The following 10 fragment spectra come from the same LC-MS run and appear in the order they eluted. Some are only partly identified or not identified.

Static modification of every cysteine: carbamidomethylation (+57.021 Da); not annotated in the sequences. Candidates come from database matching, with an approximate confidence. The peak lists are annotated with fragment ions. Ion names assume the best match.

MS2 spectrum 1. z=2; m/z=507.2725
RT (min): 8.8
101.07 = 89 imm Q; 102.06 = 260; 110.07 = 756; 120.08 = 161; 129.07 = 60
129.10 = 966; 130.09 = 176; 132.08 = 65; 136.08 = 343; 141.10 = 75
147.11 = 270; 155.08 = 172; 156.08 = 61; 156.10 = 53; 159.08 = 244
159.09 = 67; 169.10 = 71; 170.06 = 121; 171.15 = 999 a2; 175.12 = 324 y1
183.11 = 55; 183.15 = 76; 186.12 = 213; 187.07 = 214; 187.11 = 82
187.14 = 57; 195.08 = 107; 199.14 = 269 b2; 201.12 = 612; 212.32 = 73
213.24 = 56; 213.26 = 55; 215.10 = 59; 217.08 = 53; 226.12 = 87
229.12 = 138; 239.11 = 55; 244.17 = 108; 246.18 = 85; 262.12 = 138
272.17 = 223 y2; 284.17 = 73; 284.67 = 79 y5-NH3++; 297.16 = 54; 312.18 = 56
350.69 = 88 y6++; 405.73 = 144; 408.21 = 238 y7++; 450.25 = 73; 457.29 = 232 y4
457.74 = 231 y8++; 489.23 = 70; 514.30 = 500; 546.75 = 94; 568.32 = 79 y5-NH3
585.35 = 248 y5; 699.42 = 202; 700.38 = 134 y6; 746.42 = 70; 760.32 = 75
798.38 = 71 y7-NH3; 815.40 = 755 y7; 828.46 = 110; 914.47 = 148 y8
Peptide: VVDDQGKPR
How sure: very high, 99%
Theoretical neutral mass: 1012.5302 Da | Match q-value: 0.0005 | Source protein: Pre-rRNA-processing protein PNO1 (PNO1, Q99216) | Organism: Saccharomyces cerevisiae

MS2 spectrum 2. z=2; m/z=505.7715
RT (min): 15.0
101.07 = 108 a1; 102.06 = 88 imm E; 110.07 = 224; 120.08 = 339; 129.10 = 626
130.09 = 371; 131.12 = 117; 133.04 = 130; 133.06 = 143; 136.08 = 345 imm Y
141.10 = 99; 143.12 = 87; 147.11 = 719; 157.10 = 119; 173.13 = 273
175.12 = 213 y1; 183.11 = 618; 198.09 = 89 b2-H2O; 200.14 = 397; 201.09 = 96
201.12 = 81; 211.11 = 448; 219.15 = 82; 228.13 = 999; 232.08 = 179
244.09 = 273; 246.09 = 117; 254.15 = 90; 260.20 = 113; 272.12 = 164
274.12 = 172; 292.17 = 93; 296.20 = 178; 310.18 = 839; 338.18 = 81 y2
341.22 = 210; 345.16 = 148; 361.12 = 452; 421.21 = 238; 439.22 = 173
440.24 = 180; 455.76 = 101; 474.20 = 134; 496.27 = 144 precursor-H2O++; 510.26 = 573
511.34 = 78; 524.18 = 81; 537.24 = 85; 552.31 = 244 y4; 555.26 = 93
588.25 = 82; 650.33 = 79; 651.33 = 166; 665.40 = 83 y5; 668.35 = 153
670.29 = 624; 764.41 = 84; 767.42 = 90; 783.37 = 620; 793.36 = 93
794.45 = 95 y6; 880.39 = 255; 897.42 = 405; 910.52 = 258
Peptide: QSEITLYR via the M+1 peak
How sure: moderate, 80%

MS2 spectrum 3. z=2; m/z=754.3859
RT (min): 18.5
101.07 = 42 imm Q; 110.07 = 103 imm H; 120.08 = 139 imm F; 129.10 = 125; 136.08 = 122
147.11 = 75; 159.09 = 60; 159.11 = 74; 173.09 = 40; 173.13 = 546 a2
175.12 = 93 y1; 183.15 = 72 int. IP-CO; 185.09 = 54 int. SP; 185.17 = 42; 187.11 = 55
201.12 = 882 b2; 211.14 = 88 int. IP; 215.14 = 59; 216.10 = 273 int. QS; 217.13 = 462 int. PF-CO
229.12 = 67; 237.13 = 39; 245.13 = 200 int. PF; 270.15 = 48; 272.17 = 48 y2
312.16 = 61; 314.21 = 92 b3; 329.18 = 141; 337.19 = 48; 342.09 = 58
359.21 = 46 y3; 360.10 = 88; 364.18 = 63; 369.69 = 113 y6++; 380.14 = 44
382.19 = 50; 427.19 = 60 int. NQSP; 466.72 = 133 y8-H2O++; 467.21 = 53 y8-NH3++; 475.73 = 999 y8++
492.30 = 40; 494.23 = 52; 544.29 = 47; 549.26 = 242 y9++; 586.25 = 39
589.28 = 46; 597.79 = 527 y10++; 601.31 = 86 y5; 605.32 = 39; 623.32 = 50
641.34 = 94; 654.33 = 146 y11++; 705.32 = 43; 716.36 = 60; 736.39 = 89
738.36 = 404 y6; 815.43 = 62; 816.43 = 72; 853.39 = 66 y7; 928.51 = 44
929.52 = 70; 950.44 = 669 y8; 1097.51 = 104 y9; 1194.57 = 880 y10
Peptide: SIIPFPDHNQSPR
How sure: very high, 99%
Theoretical neutral mass: 1506.7579 Da | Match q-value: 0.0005 | Source protein: DNA-directed RNA polymerase II subunit RPB2 (RPB2, P08518) | Organism: Saccharomyces cerevisiae

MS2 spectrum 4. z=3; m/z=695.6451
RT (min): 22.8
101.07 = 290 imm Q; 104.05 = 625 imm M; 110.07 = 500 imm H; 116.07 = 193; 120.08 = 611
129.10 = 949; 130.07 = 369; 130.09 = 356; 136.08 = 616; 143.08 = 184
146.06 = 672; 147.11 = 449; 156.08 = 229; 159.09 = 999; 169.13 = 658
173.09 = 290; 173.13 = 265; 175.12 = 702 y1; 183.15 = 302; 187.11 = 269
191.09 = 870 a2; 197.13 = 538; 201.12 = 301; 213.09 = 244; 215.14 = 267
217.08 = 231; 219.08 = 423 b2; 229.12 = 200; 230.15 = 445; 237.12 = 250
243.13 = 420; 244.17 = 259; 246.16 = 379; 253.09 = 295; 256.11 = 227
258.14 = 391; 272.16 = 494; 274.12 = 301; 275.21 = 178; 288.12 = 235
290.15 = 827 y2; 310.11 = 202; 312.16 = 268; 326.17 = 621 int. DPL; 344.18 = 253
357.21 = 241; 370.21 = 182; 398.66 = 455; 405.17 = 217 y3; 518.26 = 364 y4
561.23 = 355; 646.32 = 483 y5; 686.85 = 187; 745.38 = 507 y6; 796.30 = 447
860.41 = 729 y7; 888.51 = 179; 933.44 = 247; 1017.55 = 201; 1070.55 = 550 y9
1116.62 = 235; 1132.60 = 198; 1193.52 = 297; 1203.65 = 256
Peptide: MSPGCHTQDPLDVQLDDR via the M+1 peak
How sure: very high, 99%
Theoretical neutral mass: 2082.9099 Da | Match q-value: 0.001 | Source protein: Inositol hexakisphosphate and diphosphoinositol-pentakisphosphate kinase (VIP1, Q06685) | Organism: Saccharomyces cerevisiae

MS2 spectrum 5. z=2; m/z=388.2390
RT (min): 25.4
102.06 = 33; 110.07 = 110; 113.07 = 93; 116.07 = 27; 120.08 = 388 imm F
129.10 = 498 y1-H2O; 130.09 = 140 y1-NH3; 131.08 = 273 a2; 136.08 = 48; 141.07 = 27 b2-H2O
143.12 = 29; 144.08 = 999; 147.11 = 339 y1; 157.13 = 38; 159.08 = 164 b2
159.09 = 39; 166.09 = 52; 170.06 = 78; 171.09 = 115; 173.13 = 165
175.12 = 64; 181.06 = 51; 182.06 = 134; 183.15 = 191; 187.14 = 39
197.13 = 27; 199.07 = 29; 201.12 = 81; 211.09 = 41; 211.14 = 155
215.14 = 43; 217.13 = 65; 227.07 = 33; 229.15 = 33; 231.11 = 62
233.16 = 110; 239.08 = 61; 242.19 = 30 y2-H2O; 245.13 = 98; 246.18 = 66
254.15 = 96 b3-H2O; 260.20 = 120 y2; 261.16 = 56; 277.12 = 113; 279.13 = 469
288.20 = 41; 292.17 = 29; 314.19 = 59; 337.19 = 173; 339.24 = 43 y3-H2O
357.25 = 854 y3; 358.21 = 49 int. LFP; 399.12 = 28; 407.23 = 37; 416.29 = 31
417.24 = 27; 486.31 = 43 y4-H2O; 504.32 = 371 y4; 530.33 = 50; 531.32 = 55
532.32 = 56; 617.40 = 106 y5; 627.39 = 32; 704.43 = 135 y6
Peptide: ASLFPLK
How sure: very high, 99%
Theoretical neutral mass: 774.4640 Da | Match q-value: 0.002 | Source protein: Elongation factor 1-gamma 2 (TEF4, P36008) | Organism: Saccharomyces cerevisiae

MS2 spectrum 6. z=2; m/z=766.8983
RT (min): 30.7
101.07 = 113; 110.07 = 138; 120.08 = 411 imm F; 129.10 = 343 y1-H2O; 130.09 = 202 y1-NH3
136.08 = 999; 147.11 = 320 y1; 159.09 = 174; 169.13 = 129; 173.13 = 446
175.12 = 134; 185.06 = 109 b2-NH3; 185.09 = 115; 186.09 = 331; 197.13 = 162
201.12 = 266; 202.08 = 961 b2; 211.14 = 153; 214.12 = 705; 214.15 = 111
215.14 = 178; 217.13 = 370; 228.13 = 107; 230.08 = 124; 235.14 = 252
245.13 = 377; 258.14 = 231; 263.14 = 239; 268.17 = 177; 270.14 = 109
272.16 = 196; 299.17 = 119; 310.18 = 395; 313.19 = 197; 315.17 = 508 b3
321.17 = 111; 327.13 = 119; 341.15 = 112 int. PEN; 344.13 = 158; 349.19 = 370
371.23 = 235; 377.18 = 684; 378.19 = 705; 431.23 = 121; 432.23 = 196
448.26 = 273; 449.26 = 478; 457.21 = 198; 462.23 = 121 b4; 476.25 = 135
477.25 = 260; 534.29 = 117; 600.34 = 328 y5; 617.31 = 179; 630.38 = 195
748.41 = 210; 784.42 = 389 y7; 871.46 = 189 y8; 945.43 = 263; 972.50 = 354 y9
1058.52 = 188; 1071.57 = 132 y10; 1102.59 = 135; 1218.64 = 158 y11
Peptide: SNIFVTSPSPENLK
How sure: very high, 99%
Theoretical neutral mass: 1531.7882 Da | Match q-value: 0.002 | Source protein: RNA cytidine acetyltransferase (KRE33, P53914) | Organism: Saccharomyces cerevisiae

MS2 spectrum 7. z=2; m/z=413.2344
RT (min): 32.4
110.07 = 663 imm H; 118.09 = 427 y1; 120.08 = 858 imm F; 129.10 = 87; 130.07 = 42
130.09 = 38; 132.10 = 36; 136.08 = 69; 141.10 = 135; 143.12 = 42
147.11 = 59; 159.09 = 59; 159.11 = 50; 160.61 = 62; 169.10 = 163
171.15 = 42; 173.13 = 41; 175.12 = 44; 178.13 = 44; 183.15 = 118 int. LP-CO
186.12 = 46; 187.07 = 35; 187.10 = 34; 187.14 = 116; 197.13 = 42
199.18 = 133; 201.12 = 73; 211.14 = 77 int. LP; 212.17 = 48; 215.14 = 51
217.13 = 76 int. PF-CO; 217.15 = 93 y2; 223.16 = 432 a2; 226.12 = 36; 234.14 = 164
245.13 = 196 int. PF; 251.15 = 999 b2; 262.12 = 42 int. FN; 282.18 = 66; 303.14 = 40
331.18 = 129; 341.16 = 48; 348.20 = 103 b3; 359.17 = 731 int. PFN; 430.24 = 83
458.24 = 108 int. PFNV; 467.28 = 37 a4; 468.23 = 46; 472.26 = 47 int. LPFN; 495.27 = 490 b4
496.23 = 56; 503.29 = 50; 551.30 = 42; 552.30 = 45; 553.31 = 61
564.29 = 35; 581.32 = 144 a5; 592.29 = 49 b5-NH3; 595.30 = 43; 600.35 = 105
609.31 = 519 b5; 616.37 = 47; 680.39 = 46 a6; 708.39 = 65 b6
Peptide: HLPFNVV
How sure: high, 90%
Theoretical neutral mass: 824.4545 Da | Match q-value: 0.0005 | Source protein: Endoplasmic reticulum chaperone BiP (KAR2, P16474) | Organism: Saccharomyces cerevisiae

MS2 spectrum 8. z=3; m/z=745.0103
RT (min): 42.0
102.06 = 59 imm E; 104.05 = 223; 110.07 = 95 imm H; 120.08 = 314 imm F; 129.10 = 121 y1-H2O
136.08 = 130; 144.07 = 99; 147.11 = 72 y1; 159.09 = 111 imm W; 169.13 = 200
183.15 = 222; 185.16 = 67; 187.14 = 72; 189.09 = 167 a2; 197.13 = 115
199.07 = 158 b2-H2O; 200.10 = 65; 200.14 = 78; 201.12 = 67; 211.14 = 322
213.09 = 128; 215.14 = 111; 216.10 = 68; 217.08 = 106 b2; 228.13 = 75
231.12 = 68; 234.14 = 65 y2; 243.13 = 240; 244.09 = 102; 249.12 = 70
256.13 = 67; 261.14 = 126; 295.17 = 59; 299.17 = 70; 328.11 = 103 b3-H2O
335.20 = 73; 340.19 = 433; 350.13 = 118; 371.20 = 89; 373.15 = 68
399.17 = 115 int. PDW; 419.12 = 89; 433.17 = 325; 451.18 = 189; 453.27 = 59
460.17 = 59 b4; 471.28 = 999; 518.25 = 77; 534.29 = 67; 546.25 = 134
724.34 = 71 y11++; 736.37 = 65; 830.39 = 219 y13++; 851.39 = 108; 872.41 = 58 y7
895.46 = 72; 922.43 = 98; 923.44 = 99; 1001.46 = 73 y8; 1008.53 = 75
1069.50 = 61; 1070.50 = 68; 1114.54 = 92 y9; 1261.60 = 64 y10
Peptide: DTENLPDWFLEDEKEHSK via the M+1 peak
How sure: very high, 99%
Theoretical neutral mass: 2231.0019 Da | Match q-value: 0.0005 | Source protein: 27S pre-rRNA (guanosine(2922)-2'-O)-methyltransferase (SPB1, P25582) | Organism: Saccharomyces cerevisiae

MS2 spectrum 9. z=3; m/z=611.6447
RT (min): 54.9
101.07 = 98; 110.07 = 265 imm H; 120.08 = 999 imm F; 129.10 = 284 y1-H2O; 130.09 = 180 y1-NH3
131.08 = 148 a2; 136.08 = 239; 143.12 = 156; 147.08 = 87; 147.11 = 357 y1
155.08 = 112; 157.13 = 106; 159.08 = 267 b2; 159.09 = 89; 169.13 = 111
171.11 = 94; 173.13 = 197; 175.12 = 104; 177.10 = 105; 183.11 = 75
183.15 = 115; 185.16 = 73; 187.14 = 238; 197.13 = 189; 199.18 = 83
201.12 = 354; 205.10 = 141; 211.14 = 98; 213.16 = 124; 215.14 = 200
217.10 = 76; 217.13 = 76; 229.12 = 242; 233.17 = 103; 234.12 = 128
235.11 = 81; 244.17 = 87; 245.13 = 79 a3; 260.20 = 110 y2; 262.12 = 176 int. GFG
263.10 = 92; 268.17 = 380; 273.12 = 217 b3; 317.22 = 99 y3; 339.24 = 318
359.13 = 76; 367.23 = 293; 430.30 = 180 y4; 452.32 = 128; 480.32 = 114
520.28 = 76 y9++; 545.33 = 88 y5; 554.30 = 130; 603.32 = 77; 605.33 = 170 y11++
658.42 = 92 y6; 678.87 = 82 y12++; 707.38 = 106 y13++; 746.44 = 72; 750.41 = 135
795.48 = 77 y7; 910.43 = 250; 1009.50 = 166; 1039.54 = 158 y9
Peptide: TGNFGFGIDEHIDLGIK
How sure: very high, 99%
Theoretical neutral mass: 1831.9105 Da | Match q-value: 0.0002

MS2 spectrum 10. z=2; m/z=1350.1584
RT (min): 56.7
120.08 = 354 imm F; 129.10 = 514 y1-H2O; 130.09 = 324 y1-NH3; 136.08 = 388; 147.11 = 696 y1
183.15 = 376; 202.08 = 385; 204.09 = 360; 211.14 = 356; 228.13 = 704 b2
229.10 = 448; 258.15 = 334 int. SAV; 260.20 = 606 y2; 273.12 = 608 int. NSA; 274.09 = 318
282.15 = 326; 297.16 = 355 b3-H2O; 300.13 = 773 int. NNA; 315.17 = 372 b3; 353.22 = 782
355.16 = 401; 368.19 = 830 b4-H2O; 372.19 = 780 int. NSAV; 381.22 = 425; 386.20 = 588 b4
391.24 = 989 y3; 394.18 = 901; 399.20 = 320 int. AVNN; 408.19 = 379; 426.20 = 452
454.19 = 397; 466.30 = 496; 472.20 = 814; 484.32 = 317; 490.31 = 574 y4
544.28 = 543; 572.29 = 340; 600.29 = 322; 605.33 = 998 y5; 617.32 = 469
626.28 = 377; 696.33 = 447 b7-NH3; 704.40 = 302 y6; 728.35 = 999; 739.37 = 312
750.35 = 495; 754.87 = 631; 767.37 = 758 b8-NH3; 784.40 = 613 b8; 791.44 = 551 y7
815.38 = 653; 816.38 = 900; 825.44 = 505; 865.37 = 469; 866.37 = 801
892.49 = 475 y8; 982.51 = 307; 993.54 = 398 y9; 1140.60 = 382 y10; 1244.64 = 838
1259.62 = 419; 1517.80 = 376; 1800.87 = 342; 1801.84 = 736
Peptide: INSAVNNAISNTQDDFTTSVDVMLK via the M+2 peak
How sure: high, 85%
Lower-ranked matches: INSAVNNAISN[+0.9840]TQDDFTTSVDVMLK via the M+1 peak, very low, 10%
Either deamidation, or the instrument picked a heavier isotope.
Theoretical neutral mass: 2696.2963 Da | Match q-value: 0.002 | Source protein: Signal recognition particle subunit SRP54 (SRP54, P20424) | Organism: Saccharomyces cerevisiae

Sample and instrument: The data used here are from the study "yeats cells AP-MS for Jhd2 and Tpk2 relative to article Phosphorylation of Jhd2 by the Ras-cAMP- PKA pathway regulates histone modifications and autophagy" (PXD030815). Origin (species): Saccharomyces cerevisiae. Yeast grown in YPD to OD600 1.0; bead-beater lysis; anti-FLAG or IgG bead pull-down of tagged bait; on-bead reduction, alkylation, trypsin digestion; C18 desalting; nanoLC (PepMap C18, 70 min gradient) on Q Exactive HF, DDA; Proteome Discoverer search with phosphosites. Sample conditions: material: affinity-purified protein complexes from cell lysate; medium: YPD rich medium; time: grown to OD600 1.0; extract: anti-FLAG or IgG bead affinity purification, on-bead trypsin digest. Digestion: trypsin. Fragmentation by HCD; spectra measured on Q Exactive HF.